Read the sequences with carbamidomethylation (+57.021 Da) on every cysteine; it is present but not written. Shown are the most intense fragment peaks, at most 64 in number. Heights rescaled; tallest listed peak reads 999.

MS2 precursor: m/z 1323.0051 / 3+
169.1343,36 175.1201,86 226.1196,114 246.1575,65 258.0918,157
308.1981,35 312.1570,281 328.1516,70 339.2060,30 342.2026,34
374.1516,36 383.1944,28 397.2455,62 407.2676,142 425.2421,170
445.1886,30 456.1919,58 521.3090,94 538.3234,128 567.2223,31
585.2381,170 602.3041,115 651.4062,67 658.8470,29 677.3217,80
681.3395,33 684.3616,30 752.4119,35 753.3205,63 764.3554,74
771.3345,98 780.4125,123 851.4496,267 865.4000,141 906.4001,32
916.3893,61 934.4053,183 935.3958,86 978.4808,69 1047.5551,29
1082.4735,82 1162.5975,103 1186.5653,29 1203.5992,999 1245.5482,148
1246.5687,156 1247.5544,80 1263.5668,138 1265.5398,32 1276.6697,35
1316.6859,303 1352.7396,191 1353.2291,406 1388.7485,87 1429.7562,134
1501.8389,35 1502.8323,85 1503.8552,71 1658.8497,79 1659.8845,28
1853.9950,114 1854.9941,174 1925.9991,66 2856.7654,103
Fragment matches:
175.1201	y1
226.1196	internal PQ
246.1575	y2
258.0918	internal PC
308.1981	internal PPL
312.1570	b3-H2O
328.1516	internal PTE
339.2060	internal LPQ
342.2026	internal DII
374.1516	internal VNC
383.1944	internal APVD
407.2676	internal PPLV
425.2421	internal PVDI
445.1886	internal NCVA
456.1919	internal PCPT
521.3090	internal PPLVN
538.3234	internal PVDII
585.2381	internal PCPTE
602.3041	y10^2
658.8470	y11^2
677.3217	y5
681.3395	internal PPLVNC
764.3554	y6
865.4000	y7
978.4808	y8
1186.5653	y10-NH3
1203.5992	y10
1245.5482	b11-H2O
1263.5668	b11
1316.6859	y11
1352.7396	y24^2
1429.7562	y12
1853.9950	y16
1854.9941	y16 iso1
Candidate sequences:
1) ESIPCPTESVYPPLVNCVAPVDIILPQITSNMWAR | highly likely, 90%
Molecular formula: C177H280N44O53S3
Monoisotopic mass: 3965.9730 Da
Precursor error: +5.2 ppm
Share of listed intensity explained: 63%
Cleavages seen: 11 of 34
Protein: Telomere-associated protein RIF1 (RIF1, Q5UIP0)
Species: Homo sapiens
Observed mass: 3965.993 Da
Residues whose order the peaks leave open: E1-Y11, P12-A19, P20-I23, P26-Q27, N31-W33

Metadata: The biological source of the sample is Homo sapiens. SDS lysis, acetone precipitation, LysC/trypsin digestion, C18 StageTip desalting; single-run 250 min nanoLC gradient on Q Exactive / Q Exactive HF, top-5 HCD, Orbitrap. Conditions of this sample: material: cell line; strain: A2780. Protease: trypsin. Fragmentation: HCD.